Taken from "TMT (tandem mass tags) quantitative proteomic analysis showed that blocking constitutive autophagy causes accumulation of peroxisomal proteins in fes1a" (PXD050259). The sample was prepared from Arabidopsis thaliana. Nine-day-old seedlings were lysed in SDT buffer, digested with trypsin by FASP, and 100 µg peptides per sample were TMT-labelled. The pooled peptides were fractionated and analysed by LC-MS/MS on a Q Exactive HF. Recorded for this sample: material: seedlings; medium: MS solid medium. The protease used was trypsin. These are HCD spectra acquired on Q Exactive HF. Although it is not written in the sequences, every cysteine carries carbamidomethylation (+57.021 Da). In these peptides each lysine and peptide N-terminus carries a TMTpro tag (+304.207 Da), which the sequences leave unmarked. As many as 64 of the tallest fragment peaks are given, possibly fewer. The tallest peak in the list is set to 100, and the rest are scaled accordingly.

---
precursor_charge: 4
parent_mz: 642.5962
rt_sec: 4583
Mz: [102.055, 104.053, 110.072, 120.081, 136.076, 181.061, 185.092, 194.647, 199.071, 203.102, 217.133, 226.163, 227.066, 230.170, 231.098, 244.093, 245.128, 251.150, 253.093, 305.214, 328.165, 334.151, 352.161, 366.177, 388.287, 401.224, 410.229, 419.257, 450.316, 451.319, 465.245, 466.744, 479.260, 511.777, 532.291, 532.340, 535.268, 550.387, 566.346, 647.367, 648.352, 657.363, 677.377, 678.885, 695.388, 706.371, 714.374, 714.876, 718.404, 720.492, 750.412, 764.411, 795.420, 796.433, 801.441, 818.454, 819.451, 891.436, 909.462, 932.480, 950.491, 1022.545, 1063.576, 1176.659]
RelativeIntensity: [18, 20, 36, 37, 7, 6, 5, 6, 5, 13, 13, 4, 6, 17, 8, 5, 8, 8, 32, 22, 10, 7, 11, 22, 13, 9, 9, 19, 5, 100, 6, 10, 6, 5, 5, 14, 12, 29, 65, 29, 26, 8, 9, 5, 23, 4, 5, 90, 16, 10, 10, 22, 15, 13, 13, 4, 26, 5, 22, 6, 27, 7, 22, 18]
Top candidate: NIDATMILHDVPFTEDK
Estimated confidence: 0.99
Modified residues: only the fixed ones
Chemical formula: C102[13C]14H185N23[15N]4O35S
Explained intensity: 77%
Cleavages seen: 15 of 16
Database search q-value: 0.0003
What each peak is: [(102.06, "immonium E"), (104.05, "immonium M"), (110.07, "immonium H"), (120.08, "immonium F"), (203.10, "TE-CO internal"), (217.13, "PF-CO internal"), (226.16, "y1²⁺"), (231.10, "TE internal"), (245.13, "PF internal"), (251.15, "LH internal"), (253.09, "HD internal"), (305.21, "whole tag"), (352.16, "HDV internal"), (366.18, "LHD internal"), (419.26, "b1"), (451.32, "y1"), (465.25, "LHDV internal"), (479.26, "ILHD internal"), (511.78, "y6-H2O²⁺"), (532.34, "b2"), (566.35, "y2"), (647.37, "b3"), (648.35, "b9-H2O²⁺"), (657.36, "b9²⁺"), (677.38, "y3-H2O"), (695.39, "y3"), (714.88, "b10²⁺"), (718.40, "b4"), (764.41, "b11²⁺"), (796.43, "y4"), (801.44, "b5-H2O"), (819.45, "b5"), (932.48, "b6-H2O"), (950.49, "b6"), (1022.55, "y6-H2O"), (1063.58, "b7"), (1176.66, "b8")]